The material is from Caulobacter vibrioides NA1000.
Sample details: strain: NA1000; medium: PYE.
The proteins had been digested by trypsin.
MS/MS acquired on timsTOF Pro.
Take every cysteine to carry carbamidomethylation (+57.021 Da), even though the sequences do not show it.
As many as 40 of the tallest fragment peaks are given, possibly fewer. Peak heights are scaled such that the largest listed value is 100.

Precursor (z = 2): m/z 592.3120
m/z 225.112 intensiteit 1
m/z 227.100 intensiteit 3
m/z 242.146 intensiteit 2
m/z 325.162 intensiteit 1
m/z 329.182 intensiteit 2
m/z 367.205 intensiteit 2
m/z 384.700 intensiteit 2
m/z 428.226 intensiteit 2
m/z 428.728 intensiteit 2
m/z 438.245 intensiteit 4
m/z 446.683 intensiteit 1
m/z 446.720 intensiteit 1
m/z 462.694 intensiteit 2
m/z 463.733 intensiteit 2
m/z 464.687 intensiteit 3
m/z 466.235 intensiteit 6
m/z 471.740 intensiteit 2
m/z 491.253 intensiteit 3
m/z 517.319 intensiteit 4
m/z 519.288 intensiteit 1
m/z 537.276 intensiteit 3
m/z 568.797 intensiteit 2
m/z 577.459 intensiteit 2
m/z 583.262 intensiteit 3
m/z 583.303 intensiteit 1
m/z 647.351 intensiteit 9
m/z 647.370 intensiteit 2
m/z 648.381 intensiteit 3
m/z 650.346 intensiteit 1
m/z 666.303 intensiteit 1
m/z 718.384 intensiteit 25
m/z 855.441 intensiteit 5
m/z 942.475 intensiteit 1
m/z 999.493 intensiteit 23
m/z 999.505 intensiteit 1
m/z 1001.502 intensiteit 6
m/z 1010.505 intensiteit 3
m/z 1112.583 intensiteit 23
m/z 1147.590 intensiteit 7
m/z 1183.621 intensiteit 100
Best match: ALGSHAMVIER
Assignment confidence: near certain
PTMs: none
Molecular formula: C50H86N16O15S
Theoretical neutral mass: 1182.6179 Da
Backbone bonds with an ion: 6 of 10
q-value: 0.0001
Species: Caulobacter vibrioides
Precursor neutral mass: 1182.609 Da
Identified fragments: 647.351 y5 | 718.384 y6 | 855.441 y7 | 428.226 y7^2+ | 942.475 y8 | 471.740 y8^2+ | 999.505 y9 | 1112.583 y10 | 242.146 b3 | 329.182 b4 | 466.235 b5 | 537.276 b6 | 491.253 y9-H2O^2+ | 438.245 a5 | 583.303 prec-H2O^2+ | 1183.621 prec